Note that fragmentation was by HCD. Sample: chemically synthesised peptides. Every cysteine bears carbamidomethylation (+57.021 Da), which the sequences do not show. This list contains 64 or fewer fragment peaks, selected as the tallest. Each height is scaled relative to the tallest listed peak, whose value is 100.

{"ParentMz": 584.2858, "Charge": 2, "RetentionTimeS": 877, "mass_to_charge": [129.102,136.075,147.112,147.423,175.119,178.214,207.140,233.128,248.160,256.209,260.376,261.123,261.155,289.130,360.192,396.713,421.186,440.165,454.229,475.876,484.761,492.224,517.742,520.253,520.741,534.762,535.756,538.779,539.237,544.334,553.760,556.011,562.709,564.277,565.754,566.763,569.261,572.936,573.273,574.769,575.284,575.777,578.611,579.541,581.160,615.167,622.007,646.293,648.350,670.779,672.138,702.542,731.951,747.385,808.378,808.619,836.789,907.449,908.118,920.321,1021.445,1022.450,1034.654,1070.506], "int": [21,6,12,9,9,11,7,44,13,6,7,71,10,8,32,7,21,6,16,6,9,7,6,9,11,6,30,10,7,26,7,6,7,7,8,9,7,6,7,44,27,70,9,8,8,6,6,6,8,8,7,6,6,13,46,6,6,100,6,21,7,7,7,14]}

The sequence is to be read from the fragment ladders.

Precursor neutral mass is 1166.557 Da (m/z 584.2858, charge state 2+).

The y series is read from the C-terminus and starts from water plus a proton (19.018):
y1 147.112: +128.094 = K
y2 261.155: +114.043 = N
y3 421.186: +160.031 = C(+57.02)
y4 520.253: +99.067 = V
y5 648.350: +128.097 = K
y6 808.378: +160.028 = C(+57.02)
y7 907.449: +99.071 = V
y8 1070.506: +163.057 = Y
Step from the last y ion to MH+: 97.06 = P

Start at 1.007 (a proton) and follow the b series from the N-terminus:
b2 261.123: +260.116 = a mass that would fit L/I + M(+15.99), or P + Y
b3 360.192: +99.069 = V
b? 747.385: +387.193 = a gap (residues unknown)
Mass difference, last b ion to MH+ minus H2O: 402.17 = a gap (residues unknown)

matched_peptide = PYVCKVCNK; calculated_mass = 1166.558 Da.

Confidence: very strong
Explained peaks: 129.10 [y1-H2O], 136.08 [immonium Y], 147.11 [y1], 233.13 [a2], 261.12 [b2], 261.16 [y2], 289.13 [internal-CK], 360.19 [b3], 421.19 [y3], 454.23 [y7++], 520.25 [y4], 535.76 [y8++], 575.28 [prec-H2O++], 575.78 [prec-NH3++], 648.35 [y5], 747.39 [b6], 808.38 [y6], 907.45 [y7], 1070.51 [y8]